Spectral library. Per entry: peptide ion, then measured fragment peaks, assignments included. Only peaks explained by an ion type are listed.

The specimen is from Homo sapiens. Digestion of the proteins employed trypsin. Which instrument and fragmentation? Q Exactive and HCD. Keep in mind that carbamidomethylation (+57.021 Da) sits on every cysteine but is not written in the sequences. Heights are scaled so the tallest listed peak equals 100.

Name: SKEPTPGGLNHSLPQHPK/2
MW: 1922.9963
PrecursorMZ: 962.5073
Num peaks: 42
147.113 15 y1
171.112 12 GL internal
198.124 9 b2-H2O
199.108 15 b2-NH3
216.134 43 b2
226.120 12 PQ internal
226.155 22 y2-H2O
235.119 18 HP internal
244.166 100 y2
327.166 23 b3-H2O
345.174 45 b3
363.177 26 PQH internal
363.215 9 y3-H2O
381.225 25 y3
439.231 10 PGGLN internal
525.267 14 b5-H2O
543.277 18 b5
606.335 91 y5
682.364 9 y13-H2O^2
682.857 14 y13-NH3^2
691.370 84 y13^2
719.424 15 y6
741.893 13 y14^2
781.409 12 y15-H2O^2
790.420 44 y15^2
806.453 18 y7
831.922 8 b16-H2O^2
840.920 12 b16^2
841.430 16 b16^2 13C
845.940 15 y16-H2O^2
943.512 20 y8
953.987 13 precursor-NH3^2
1057.553 17 y9
1284.682 9 y12
1300.653 10 b13-H2O
1318.677 30 b13
1364.712 11 y13-NH3
1381.736 75 y13
1543.792 15 b15
1562.816 9 y15-NH3
1579.836 34 y15
1680.849 14 b16
Estimated confidence: high, 99%

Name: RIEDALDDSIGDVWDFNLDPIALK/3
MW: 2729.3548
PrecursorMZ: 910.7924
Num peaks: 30
201.123 11 SI internal
211.144 14 PI internal
213.086 8 DP internal
228.135 24 NL internal
231.061 6 DD internal
258.143 6 SIG internal
260.197 9 y2
282.180 25 PIA internal
302.114 11 WD internal
331.234 13 y3
395.263 11 PIAL internal
490.229 9 DFNL internal
514.261 11 b4
541.371 100 y5
585.298 28 b5
656.406 44 y6
698.381 13 b6
769.485 10 y7
813.414 27 b7
883.521 13 y8
928.443 39 b8
997.456 26 b9-H2O
1015.471 53 b9
1030.588 10 y9
1128.569 12 b10
1145.614 34 y10
1166.554 8 y21^2
1300.594 81 b12
1331.695 14 y11
1399.679 23 b13
Estimated confidence: high, 99%

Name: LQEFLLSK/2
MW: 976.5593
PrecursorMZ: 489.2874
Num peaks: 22
84.045 3 imm. E-H2O
84.081 7 imm. K-NH3
86.097 100 imm. L/I
101.071 2 imm. Q
120.081 11 imm. F
129.102 13 y1-H2O
130.086 6 y1-NH3
147.113 14 y1
216.135 2 y2-H2O
225.123 5 b2-NH3
234.145 13 y2
242.150 6 b2
347.229 7 y3
372.194 2 EFL-H2O internal
390.203 5 EFL internal
423.741 3 y7-H2O^2
460.311 4 y4
501.237 2 b4-NH3
607.385 3 y5
736.424 5 y6
847.456 3 y7-NH3
864.485 2 y7
Estimated confidence: high, 99%

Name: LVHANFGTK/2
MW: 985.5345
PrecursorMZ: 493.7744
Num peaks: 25
72.081 21 imm. V
74.061 6 imm. T
84.081 30 imm. K-NH3
86.097 100 imm. L/I
87.056 3 imm. N
101.108 3 imm. K
110.072 45 imm. H
120.081 57 imm. F
129.102 51 y1-H2O
130.086 19 y1-NH3
147.113 24 y1
185.165 17 a2
209.104 7 HA internal
237.134 3 VH internal
248.161 4 y2
305.181 3 y3
323.145 2 HAN internal
350.217 5 b3
387.698 27 y7^2
437.231 3 y8^2
452.251 3 y4
470.213 3 HANF internal
566.293 5 y5
637.329 15 y6
774.389 7 y7
Estimated confidence: high, 99%

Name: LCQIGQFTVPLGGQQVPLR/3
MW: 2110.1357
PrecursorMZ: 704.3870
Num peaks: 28
158.093 8 y1-NH3
171.113 7 IG internal
173.129 10 TV-CO internal
175.119 42 y1
183.149 54 PL-CO internal
186.087 14 GQ internal
197.129 12 VP internal
201.124 10 TV internal
211.144 21 PL internal
242.151 12 QI internal
268.166 9 PLG internal
271.177 8 y2-NH3
274.120 21 b2
288.202 19 y2
289.096 10 CQ internal
385.256 33 y3
402.180 33 b3
453.244 10 QQVP internal
515.265 13 b4
532.813 24 y10^2
581.305 9 PLGGQQ internal
612.378 10 y5
700.343 16 b6
740.440 5 y6
797.463 17 y7
854.484 67 y8
967.572 24 y9
1064.621 100 y10
Estimated confidence: high, 99%